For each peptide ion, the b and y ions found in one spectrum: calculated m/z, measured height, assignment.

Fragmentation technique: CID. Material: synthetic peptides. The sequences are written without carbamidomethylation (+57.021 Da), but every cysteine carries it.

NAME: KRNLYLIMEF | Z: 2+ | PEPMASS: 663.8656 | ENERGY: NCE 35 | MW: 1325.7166
Peak m/z;Abundance [%];annotation
581.326;100;b9++
901.562;38;b7+
788.478;19;b6+
516.805;18;b8++
1032.602;17;b8+
426.169;11;y3+
652.337;9;y5+
451.285;8;b7++
399.246;7;b3+
599.818;7;y9++
295.129;6;y2+
675.394;6;b5+
1161.645;6;b9+
539.253;5;y4+
512.330;4;b4+
815.401;4;y6+
285.203;3;b2+
394.742;2;b6++
928.485;1;y7+
1198.629;1;y9+
END

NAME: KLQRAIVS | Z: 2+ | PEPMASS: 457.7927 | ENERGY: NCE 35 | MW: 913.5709
Peak m/z;Abundance [%];annotation
405.271;100;b7++
786.483;24;y7+
355.737;22;b6++
673.399;19;y6+
710.467;13;b6+
205.118;6;y2+
526.346;3;b4+
545.341;3;y5+
597.383;3;b5+
809.536;3;b7+
242.186;2;b2+
299.195;1;b5++
370.245;1;b3+
END

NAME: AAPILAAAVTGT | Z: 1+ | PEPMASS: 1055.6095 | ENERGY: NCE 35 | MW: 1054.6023
Peak m/z;Abundance [%];annotation
778.482;100;b9+
879.530;68;b10+
679.414;40;b8+
936.551;40;b11+
608.377;17;b7+
537.340;9;b6+
913.535;6;y10+
466.302;4;b5+
590.314;2;y7+
703.398;1;y8+
816.483;1;y9+
END

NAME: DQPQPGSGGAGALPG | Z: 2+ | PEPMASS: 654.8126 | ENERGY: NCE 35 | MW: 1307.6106
Peak m/z;Abundance [%];annotation
840.421;100;y11+
1136.533;86;b13+
469.204;39;b4+
710.310;14;b7+
1023.449;14;b12+
599.315;12;y8+
286.176;6;y3+
244.093;5;b2+
623.278;5;b6+
895.390;5;b10+
1065.532;5;y13+
542.293;3;y7+
414.235;2;y5+
485.272;2;y6+
566.257;2;b5+
686.347;2;y9+
767.332;2;b8+
341.146;1;b3+
743.368;1;y10+
824.353;1;b9+
952.412;1;b11+
END

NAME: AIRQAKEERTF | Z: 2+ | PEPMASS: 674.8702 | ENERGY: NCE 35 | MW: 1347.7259
Peak m/z;Abundance [%];annotation
552.278;100;y4+
797.463;67;b7+
541.807;65;b9++
423.235;35;y3+
926.505;30;b8+
592.331;29;b10++
1008.511;26;y8+
341.230;15;b3+
880.452;15;y7+
668.420;14;b6+
405.211;9;y6++
540.325;9;b5+
639.352;9;y10++
809.415;8;y6+
469.288;6;b4+
582.810;4;y9++
267.134;2;y2+
334.714;2;b6++
504.759;2;y8++
681.320;2;y5+
399.235;1;b7++
463.756;1;b8++
END

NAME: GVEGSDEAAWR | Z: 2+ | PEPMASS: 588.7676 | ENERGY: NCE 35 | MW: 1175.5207
Peak m/z;Abundance [%];annotation
510.723;100;y9++
891.396;73;y8+
361.198;49;y2+
432.235;36;y3+
503.272;30;y4+
1002.416;28;b10+
1020.438;27;y9+
747.342;26;y6+
816.337;25;b9+
834.374;22;y7+
632.315;15;y5+
745.300;14;b8+
286.140;9;b3+
545.220;9;b6+
430.193;8;b5+
674.263;8;b7+
175.119;6;y1+
343.161;4;b4+
560.257;2;y10++
END

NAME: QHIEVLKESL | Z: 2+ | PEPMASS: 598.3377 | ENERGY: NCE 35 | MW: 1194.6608
Peak m/z;Abundance [%];annotation
589.356;100;y5+
476.271;4;y4+
532.790;4;b9++
817.467;3;y7+
930.551;3;y8+
688.424;2;y6+
379.209;1;b3+
720.404;1;b6+
END